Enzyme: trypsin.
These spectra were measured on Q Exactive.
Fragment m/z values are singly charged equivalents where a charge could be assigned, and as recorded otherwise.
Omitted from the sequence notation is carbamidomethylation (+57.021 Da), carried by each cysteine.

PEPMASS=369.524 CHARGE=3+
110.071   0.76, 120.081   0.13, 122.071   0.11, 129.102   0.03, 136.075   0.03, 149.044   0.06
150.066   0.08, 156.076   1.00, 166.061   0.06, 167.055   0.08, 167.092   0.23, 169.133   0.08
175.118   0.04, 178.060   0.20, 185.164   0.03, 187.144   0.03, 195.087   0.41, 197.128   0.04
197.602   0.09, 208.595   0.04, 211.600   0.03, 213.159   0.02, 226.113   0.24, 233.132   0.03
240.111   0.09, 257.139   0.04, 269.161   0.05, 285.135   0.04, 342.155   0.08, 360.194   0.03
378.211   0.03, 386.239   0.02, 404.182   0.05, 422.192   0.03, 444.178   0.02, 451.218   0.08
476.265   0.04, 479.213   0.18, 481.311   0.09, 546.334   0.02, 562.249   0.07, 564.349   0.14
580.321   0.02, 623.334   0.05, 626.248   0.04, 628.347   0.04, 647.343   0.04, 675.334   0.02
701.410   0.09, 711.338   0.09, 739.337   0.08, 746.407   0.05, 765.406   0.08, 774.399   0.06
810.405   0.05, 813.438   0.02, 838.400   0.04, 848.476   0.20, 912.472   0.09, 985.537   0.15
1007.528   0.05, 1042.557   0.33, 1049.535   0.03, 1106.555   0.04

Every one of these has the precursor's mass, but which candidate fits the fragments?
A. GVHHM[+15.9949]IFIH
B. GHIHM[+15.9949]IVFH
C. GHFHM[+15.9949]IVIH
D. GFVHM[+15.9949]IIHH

It is C, GHFHM[+15.9949]IVIH. Series b and y, matched ions: 4 for A, 4 for B, 14 for C and 2 for D.

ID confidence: almost certain
Marked peaks:
110.071	imm H
120.081	imm F
156.076	y1+
167.092	a2+
185.164	int(IV-CO)
195.087	b2+
213.159	int(IV)
240.111	b4++
257.139	int(HF-CO)
269.161	y2+
285.135	int(HF)
342.155	b3+
360.194	int(M[+15.9949]IV)
422.192	int(HFH)
451.218	a4+
479.213	b4+
481.311	y4+
562.249	b5-CH4SO+
564.349	y5-CH4SO+
626.248	b5+
628.347	y5+
675.334	b6-CH4SO+
701.410	y6-CH4SO+
711.338	a6+
739.337	b6+
765.406	y6+
774.399	b7-CH4SO+
810.405	a7+
838.400	b7+
848.476	y7-CH4SO+
912.472	y7+
985.537	y8-CH4SO+
1049.535	y8+
1106.555	p+